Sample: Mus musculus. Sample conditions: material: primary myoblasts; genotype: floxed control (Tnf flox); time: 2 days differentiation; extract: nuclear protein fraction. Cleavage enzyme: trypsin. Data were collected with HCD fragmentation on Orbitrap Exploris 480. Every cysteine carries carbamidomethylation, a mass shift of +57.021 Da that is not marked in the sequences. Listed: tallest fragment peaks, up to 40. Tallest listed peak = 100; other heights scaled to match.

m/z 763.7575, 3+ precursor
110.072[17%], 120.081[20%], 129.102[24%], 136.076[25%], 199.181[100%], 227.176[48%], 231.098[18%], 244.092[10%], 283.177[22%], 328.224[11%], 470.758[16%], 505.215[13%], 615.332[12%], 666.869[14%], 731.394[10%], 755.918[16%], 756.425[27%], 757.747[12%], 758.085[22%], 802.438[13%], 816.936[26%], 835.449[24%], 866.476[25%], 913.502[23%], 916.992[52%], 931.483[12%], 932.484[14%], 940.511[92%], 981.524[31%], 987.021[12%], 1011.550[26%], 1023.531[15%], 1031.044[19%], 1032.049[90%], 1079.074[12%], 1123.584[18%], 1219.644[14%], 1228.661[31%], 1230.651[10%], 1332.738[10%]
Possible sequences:
1. LLTETVNSVIAHAPPSAQEALK (0.90)
Modified residues: none
Molecular formula: C101H169N27O33
Theoretical neutral mass: 2288.2376 Da
Share of listed intensity explained: 66%
Bond coverage: 9 of 21
Protein: Dystrophin (Dmd, P11531)
Location: 1218-1239
Organism: Mus musculus
Neutral mass: 2288.251 Da
Residues whose order the peaks leave open: N7-V9, A11-H12, P14-K22
Ion assignments: 940.511 [y9] | 470.758 [y9^2] | 1011.550 [y10] | 1219.644 [y12] | 1332.738 [y13] | 666.869 [y13^2] | 816.936 [y16^2] | 866.476 [y17^2] | 916.992 [y18^2] | 981.524 [y19^2] | 1032.049 [y20^2] | 227.176 [b2] | 328.224 [b3] | 129.102 [y1-18] | 1023.531 [y20-17^2] | 199.181 [a2] | 757.747 [precursor-18^3] | 758.085 [precursor-17^3] | 231.098 [TE internal] | 110.072 [H immonium]